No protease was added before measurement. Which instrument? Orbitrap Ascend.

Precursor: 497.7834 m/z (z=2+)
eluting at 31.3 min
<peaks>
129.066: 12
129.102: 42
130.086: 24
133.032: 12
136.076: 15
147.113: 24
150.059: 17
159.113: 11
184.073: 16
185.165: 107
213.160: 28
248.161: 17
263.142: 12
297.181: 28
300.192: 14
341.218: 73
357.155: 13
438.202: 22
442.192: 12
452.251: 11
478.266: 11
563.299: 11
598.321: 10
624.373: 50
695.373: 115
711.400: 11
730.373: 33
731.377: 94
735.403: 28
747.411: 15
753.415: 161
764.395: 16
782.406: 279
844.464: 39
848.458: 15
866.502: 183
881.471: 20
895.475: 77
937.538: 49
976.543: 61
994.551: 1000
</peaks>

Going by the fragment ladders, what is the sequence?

At charge 2+, a precursor m/z of 497.7834 gives a neutral mass of 993.552 Da.

Reading the y ions from the C-terminus, with water plus a proton (19.018) as the start:
y1 147.113: +128.095 = K
y2 248.161: +101.048 = T
y 624.373: +376.212 = a gap, not read here
y 753.415: +129.042 = E
y 866.502: +113.087 = L/I
y 937.538: +71.036 = A
Beyond the last y ion, up to the whole peptide (MH+): 57.02 = G

b ladder as read from the N-terminus, with a proton (1.007) as the base:
b 129.066: +128.059 = possibly Q, or A + G
b 747.411: +618.345 = a gap, not read here
b 848.458: +101.047 = T
Delta (MH+ - H2O - last b): 128.09 = K

Together the steps give GALE[gap 376.212]TK, with each open stretch written as its mass. L = Leu or Ile.

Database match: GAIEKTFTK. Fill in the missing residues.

KTF accounts for the 376.212 gap (calc. 376.211).
Its calculated mass is 993.549 Da, and the precursor gives 993.552.

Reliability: 99%
Labelled peaks:
mz,ion
129.066,b2+
129.102,y1-H2O+
130.086,y1-NH3+
147.113,y1+
248.161,y2+
478.266,y4-H2O+
624.373,y5+
730.373,b7-NH3+
735.403,y6-H2O+
747.411,b7+
753.415,y6+
848.458,b8+
866.502,y7+
937.538,y8+
Probable second peptide in the scan: LVSPEQPPK (2+, m/z 497.78): b2+ 213.160, b3+ 300.192, y3+ 341.218, y5+ 598.321, y6+ 695.373, y7+ 782.406, y8+ 881.471